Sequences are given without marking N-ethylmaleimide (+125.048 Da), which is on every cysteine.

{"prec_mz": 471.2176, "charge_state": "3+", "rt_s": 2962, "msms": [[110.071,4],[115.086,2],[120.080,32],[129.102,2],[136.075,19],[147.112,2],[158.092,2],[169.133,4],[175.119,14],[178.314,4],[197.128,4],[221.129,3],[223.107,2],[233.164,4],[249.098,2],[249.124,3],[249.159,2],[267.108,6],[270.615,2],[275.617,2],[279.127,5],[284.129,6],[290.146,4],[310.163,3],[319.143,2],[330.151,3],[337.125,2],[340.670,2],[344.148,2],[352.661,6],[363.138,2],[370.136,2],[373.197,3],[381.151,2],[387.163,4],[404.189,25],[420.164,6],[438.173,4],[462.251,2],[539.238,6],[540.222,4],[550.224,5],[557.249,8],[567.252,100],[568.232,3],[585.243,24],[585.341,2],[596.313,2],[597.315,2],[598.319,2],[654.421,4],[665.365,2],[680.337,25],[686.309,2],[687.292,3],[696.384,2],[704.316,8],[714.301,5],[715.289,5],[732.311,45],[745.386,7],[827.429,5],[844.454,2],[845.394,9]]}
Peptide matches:
1) EHNGFFIYNDR, 99%
Formula: C64H86N18O19
Mass error: -0.5 ppm
Bonds covered: 9 of 10
Precursor neutral mass: 1410.631 Da
Residues whose order the peaks leave open: E1-H2
Assignments: 110.071 [imm. H]; 120.080 [imm. F]; 136.075 [imm. Y]; 158.092 [y1-NH3+]; 175.119 [y1+]; 249.098 [b2-H2O+]; 267.108 [b2+]; 275.617 [y4-NH3++]; 284.129 [y4++]; 290.146 [y2+]; 319.143 [NGF internal]; 340.670 [y5++]; 363.138 [b3-H2O+]; 381.151 [b3+]; 387.163 [y3-NH3+]; 404.189 [y3+]; 420.164 [b4-H2O+]; 438.173 [b4+]; 550.224 [y4-NH3+]; 557.249 [a5+]; 567.252 [y4+]; 585.243 [b5+]; 680.337 [y5+]; 704.316 [a6+]; 714.301 [b6-H2O+]; 715.289 [b6-NH3+]; 732.311 [b6+]; 845.394 [b7+]

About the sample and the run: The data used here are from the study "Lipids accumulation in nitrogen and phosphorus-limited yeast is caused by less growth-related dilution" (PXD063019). Organisms in this study: Yarrowia lipolytica and Rhodotorula toruloides. Protease: trypsin. Fragment ions were generated by HCD.